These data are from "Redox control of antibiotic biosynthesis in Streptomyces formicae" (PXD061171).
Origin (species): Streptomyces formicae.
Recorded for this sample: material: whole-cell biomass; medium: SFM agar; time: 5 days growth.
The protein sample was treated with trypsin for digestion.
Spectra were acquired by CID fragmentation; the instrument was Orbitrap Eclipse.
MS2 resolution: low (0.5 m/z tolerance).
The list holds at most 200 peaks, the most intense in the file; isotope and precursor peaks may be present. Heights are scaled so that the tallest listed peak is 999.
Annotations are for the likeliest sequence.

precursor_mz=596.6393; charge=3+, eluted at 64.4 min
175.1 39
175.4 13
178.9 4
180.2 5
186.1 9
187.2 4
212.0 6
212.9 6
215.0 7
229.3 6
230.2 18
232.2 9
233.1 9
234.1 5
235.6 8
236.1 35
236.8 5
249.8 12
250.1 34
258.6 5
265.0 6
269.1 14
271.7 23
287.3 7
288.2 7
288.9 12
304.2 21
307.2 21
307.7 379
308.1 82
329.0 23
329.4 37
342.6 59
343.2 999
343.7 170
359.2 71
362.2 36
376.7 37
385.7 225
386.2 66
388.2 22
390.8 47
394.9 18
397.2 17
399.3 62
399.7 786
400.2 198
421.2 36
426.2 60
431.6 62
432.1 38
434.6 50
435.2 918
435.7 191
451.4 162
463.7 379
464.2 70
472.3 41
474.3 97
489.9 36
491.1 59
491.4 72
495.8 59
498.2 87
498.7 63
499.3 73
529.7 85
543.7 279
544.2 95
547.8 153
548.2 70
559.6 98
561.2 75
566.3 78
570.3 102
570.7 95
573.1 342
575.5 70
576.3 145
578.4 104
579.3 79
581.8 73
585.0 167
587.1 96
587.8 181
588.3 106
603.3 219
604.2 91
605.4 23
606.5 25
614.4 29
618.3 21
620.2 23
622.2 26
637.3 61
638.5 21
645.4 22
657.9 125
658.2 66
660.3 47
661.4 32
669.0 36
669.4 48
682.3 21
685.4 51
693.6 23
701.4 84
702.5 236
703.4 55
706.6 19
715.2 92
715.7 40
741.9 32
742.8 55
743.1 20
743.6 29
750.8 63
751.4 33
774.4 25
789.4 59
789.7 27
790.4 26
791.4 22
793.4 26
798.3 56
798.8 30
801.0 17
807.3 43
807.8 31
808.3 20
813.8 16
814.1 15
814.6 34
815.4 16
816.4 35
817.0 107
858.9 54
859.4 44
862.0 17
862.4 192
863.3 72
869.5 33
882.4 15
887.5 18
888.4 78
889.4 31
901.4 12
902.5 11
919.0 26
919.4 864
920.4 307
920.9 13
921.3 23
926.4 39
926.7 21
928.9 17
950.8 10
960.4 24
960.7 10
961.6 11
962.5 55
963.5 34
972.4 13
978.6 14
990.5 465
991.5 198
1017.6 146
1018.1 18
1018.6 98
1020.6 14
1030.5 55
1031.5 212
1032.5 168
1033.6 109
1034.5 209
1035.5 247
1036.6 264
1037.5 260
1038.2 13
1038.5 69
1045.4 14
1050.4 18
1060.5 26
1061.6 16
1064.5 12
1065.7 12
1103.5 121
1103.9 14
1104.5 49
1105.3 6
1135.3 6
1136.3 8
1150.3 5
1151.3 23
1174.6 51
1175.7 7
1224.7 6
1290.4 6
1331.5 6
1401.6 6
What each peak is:
y1 175.1
b3^2+ 307.7
b4^2+ 343.2
y3 359.2
b1 362.2
b5^2+ 399.7
b6^2+ 435.2
y8-H2O^2+ 451.4
b7^2+ 463.7
y4 474.3
y9^2+ 495.8
b8^2+ 544.2
y11^2+ 587.8
y5 603.3
y5 13C 604.2
b3 614.4
y12^2+ 645.4
b10^2+ 657.9
y6 702.5
y6 13C 703.4
b11^2+ 715.2
b12^2+ 750.8
y7 862.4
y7 13C 863.3
b6 869.5
y8 919.4
y8 13C 920.4
y9 990.5
y9 13C 991.5
y10 1103.5
y11 1174.6
y11 13C 1175.7
Putative peptide: (+304.21)-GHDALAGC(+57.02)VEDALR
Match confidence: 99%
Mods: a TMTpro tag on the N-terminus and carbamidomethylation on C8
Calculated monoisotopic mass: 1786.8957 Da
Error: +0.2 ppm
Backbone bonds with an ion: 13 of 13
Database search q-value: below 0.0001